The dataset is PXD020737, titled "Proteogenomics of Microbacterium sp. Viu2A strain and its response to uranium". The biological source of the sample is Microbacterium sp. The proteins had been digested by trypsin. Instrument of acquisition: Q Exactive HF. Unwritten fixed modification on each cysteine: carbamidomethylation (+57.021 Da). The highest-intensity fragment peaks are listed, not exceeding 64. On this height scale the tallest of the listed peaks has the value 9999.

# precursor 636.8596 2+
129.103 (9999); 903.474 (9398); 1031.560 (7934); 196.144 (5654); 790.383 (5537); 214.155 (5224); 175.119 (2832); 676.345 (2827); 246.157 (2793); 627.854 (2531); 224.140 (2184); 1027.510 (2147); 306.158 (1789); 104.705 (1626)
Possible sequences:
- QLKLNEQIMR (prob. 99%)
Modifications: none
Elemental formula: C54H97N17O16S
Precursor error: +2.1 ppm
Neutral mass: 1271.705 Da
Order not shown by the fragments: Q1-L2, E6-I8
Fragment annotation: 175.119 [y1]; 214.155 [a2]; 224.140 [b2-H2O]; 306.158 [y2]; 627.854 [parent-H2O^2]; 676.345 [y5]; 790.383 [y6]; 903.474 [y7]; 1031.560 [y8]